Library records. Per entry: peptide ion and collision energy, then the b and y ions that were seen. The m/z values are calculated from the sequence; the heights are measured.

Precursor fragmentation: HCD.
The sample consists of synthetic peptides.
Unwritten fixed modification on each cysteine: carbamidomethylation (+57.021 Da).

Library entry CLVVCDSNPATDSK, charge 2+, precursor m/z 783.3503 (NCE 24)
147.113	2	y1+
234.145	7	y2+
274.122	77	b2+
349.172	7	y3+
373.190	100	b3+
450.219	8	y4+
472.259	25	b4+
521.257	2	y5+
547.725	4	y10++
597.259	4	y11++
618.309	29	y6+
632.289	5	b5+
646.793	5	y12++
703.335	2	y13++
732.352	6	y7+
747.316	4	b6+
819.384	12	y8+
834.348	2	b7+
934.411	24	y9+
948.391	5	b8+
1094.442	80	y10+
1116.481	3	b10+
1193.510	94	y11+
1217.529	1	b11+
1292.579	45	y12+
1332.556	2	b12+

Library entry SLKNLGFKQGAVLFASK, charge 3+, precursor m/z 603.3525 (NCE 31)
147.113	23	y1+
201.123	33	b2+
234.145	31	y2+
305.182	24	y3+
329.218	8	b3+
444.769	5	b8++
452.250	44	y4+
508.798	6	b9++
524.811	5	y10++
565.334	49	y5+
572.827	9	b11++
598.345	8	y11++
664.403	39	y6+
735.440	22	y7+
740.420	24	y14++
792.461	100	y8+
804.467	58	y15++
888.530	10	b8+
920.520	30	y9+
1144.647	11	b11+

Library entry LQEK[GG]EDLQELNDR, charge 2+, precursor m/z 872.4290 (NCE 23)
175.119	15	y1+
242.150	37	b2+
371.193	19	b3+
404.189	46	y3+
517.273	23	y4+
613.330	29	b4+
646.315	41	y5+
751.858	100	y11++
774.374	31	y6+
815.887	44	y12++
857.400	30	b6+
887.458	46	y7+
1002.485	62	y8+
1098.543	20	b8+
1131.528	53	y9+
1227.585	21	b9+
1340.669	20	b10+
1373.666	39	y10+
1502.708	48	y11+

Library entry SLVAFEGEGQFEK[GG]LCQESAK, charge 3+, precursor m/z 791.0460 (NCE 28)
147.113	6	y1+
201.123	98	b2+
218.150	5	y2+
300.192	54	b3+
305.182	17	y3+
371.229	23	b4+
434.225	9	y4+
518.297	4	b5+
539.271	4	y8++
562.283	12	y5+
603.793	3	y9++
647.340	2	b6+
677.327	9	y10++
722.314	41	y6+
741.356	4	y11++
768.870	1	b13++
769.867	27	y12++
834.388	7	y13++
835.398	34	y7+
862.899	69	y14++
927.420	51	y15++
1000.955	83	y16++
1018.484	2	b10+
1036.473	100	y17++
1077.536	26	y8+
1086.007	45	y18++
1206.578	20	y9+
1353.647	20	y10+
1481.705	2	y11+
1538.727	10	y12+
1667.769	2	y13+
1724.791	3	y14+

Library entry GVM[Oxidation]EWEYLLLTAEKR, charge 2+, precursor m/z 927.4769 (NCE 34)
157.097	27	b2+
175.119	35	y1+
303.214	48	y2+
304.133	63	b3+
432.257	12	y3+
433.175	27	b4+
503.294	23	y4+
553.832	2	y9++
604.341	58	y5+
618.353	1	y10++
619.254	11	b5+
711.393	5	y11++
717.425	68	y6+
748.297	10	b6+
830.509	80	y7+
849.432	5	y13++
911.360	6	b7+
943.594	68	y8+
1024.444	5	b8+
1106.657	100	y9+
1137.529	2	b9+
1235.699	95	y10+
1421.779	50	y11+
1550.821	29	y12+

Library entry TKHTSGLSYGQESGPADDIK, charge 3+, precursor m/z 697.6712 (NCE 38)
147.113	42	y1+
230.150	15	b2+
260.197	67	y2+
329.674	17	y6++
358.185	6	y7++
367.209	6	b3+
375.224	29	y3+
406.717	8	b8++
468.257	15	b4+
488.248	10	b9++
490.251	32	y4+
555.289	7	b5+
561.288	23	y5+
580.788	8	b11++
612.310	7	b6+
658.341	67	y6+
715.362	69	y7+
725.394	18	b7+
802.394	100	y8+
812.426	23	b8+
931.437	38	y9+
975.489	7	b9+
1032.511	14	b10+
1059.495	4	y10+
1116.517	19	y11+

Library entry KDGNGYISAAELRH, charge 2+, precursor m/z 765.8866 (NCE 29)
156.077	100	y1+
244.129	18	b2+
425.262	27	y3+
554.305	18	y4+
625.342	18	y5+
635.278	18	b6+
688.352	27	b13++
696.379	18	y6+
701.839	9	y13++
748.362	45	b7+
783.411	91	y7+
896.495	73	y8+
1059.558	18	y9+
1106.511	18	b11+
1116.580	27	y10+
1287.644	36	y12+
1402.671	27	y13+